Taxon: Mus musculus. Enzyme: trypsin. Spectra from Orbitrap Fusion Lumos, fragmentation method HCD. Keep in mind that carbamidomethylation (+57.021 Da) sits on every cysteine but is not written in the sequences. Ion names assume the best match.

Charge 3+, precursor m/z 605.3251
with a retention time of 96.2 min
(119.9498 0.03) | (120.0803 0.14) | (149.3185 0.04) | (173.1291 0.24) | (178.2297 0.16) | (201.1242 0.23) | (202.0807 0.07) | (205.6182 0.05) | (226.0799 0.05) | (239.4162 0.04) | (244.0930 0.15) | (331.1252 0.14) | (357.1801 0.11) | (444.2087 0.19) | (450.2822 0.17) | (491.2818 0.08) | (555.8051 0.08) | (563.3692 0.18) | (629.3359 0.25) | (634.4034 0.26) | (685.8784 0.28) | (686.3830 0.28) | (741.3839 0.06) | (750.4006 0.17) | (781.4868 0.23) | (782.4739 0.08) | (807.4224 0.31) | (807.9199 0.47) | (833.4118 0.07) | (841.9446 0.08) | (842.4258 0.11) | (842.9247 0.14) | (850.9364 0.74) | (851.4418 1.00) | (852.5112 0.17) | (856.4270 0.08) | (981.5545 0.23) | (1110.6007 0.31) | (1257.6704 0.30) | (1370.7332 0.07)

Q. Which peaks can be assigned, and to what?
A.
* 120.08 = F immonium
* 173.13 = a(2)
* 201.12 = b(2)
* 202.08 = internal-SN
* 244.09 = internal-NE
* 331.13 = internal-SNE
* 357.18 = internal-NEL
* 444.21 = b(4)
* 450.28 = y(3)
* 491.28 = y(8)^2
* 555.81 = y(9)^2
* 563.37 = y(4)
* 629.34 = y(10)^2
* 634.40 = y(5)
* 685.88 = y(11)^2
* 686.38 = y(11)^2 isotope
* 741.38 = y(12)-H2O^2
* 750.40 = y(12)^2
* 807.42 = y(13)^2
* 807.92 = y(13)^2 isotope
* 833.41 = b(7)
* 841.94 = y(14)-H2O^2
* 842.43 = y(14)-NH3^2
* 842.92 = y(14)-NH3^2 isotope
* 850.94 = y(14)^2
* 851.44 = y(14)^2 isotope
* 852.51 = y(7)
* 981.55 = y(8)
* 1110.60 = y(9)
* 1257.67 = y(10)
* 1370.73 = y(11)

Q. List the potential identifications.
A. ISNELFEEAFAIFRK 0.99

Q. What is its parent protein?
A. Clathrin heavy chain 1 (Cltc, Q68FD5), residues 1060 to 1074 (shared; other genes: 1).

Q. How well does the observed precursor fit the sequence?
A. The theoretical value, m/z 605.3210, yields a relative error of +6.8 ppm.

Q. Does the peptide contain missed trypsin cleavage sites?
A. Count: 1. Location: after R14.

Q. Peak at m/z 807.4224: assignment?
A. The peak at m/z 807.4224 is assigned to y(13)^2, which represents the last 13 residues (NELFEEAFAIFRK), charge 2+.